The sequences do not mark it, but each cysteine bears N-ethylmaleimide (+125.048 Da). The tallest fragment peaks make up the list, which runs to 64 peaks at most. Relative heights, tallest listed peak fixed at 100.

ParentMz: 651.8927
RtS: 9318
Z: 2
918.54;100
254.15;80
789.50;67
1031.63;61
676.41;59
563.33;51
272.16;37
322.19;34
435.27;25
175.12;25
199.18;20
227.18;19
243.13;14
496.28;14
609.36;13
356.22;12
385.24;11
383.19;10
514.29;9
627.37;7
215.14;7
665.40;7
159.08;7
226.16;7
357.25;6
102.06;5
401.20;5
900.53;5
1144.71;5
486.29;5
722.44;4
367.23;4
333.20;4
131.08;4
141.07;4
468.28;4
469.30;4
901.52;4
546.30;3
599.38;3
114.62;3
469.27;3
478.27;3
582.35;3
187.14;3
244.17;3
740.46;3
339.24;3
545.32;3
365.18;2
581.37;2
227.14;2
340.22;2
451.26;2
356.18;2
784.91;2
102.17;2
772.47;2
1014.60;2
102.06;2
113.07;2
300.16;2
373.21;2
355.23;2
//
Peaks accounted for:
918.54 → y7
254.15 → b3-H2O
789.50 → y6
1031.63 → y8
676.41 → y5
563.33 → y4
272.16 → b3
322.19 → y2
435.27 → y3
175.12 → y1
199.18 → internal-IL-CO
227.18 → internal-IL
243.13 → internal-LE
496.28 → b5-H2O
609.36 → b6-H2O
356.22 → internal-ILE
385.24 → b4
514.29 → b5
627.37 → b6
215.14 → internal-TI
159.08 → b2
357.25 → a4
900.53 → y7-H2O
1144.71 → y9
486.29 → a5
722.44 → b7-H2O
367.23 → b4-H2O
131.08 → a2
141.07 → b2-H2O
469.30 → internal-ILEL
901.52 → y7-NH3
546.30 → y4-NH3
599.38 → a6
187.14 → internal-TI-CO
244.17 → a3
740.46 → b7
545.32 → y4-H2O
772.47 → y6-NH3
1014.60 → y8-NH3
102.06 → imm(E)
355.23 → internal-LLQ
Peptide: GTILELLQLFR
Reliability: 99%
Other contenders: none in contention
Modifications: none
Chemical formula: C61H103N15O16
Calculated monoisotopic mass: 1301.7707 Da
Precursor error: +0.1 ppm
Intensity explained: 90%
Bonds covered: 9 of 10
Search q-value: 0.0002
Protein match: Prolyl 3-hydroxylase sudestada1 (sud1, Q9I7H9)
Position in protein: 380-390
Protein's organism: Drosophila melanogaster
Precursor neutral mass: 1301.771 Da

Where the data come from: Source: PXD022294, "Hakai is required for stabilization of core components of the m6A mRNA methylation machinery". The sample material stems from Drosophila melanogaster. Sample details: strain: S2R+; material: cells; silac mix: Hakai knockdown (heavy) vs lacZ control knockdown (light), forward. Protease used: trypsin. MS2 spectra: HCD, acquired on Q Exactive Plus.